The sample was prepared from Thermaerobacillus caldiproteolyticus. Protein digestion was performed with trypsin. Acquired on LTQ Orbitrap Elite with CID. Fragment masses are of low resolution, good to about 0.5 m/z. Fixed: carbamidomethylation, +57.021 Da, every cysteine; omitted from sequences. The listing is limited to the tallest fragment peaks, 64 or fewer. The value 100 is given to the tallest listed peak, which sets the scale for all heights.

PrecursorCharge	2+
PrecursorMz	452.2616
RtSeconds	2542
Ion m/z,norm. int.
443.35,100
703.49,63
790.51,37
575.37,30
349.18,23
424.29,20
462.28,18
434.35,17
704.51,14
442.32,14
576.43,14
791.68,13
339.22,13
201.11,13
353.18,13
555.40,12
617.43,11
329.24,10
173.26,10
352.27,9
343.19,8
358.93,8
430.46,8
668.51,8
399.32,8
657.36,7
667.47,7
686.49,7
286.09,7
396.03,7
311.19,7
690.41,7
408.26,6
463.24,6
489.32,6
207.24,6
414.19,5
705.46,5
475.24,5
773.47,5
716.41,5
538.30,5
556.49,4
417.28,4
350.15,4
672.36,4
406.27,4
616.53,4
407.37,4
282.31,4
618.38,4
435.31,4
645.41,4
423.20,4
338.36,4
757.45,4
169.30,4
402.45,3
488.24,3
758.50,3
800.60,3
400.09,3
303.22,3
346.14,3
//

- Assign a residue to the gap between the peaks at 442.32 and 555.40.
  Gap of 113.08 observed, consistent with residue mass 113.08 for leucine or isoleucine (L/I).

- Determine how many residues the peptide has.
  Number of residues: 8.

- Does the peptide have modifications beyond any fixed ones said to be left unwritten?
  None.

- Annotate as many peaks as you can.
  {"a2": 173.26, "b2": 201.11, "b3-H2O": 311.19, "b3": 329.24, "y3": 349.18, "y3+i": 350.15, "y6^2": 352.27, "b4-H2O": 424.29, "b4": 442.32, "precursor-H2O^2": 443.35, "y4": 462.28, "y4+i": 463.24, "b5-NH3": 538.30, "b5": 555.40, "b5+i": 556.49, "y5": 575.37, "y5+i": 576.43, "y6-NH3": 686.49, "y6": 703.49, "y6+i": 704.51, "b7": 757.45, "y7-NH3": 773.47, "y7": 790.51, "y7+i": 791.68}

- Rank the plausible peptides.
  ISQILSDK - 0.99

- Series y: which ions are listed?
  y3, y4, y5, y6 and y7.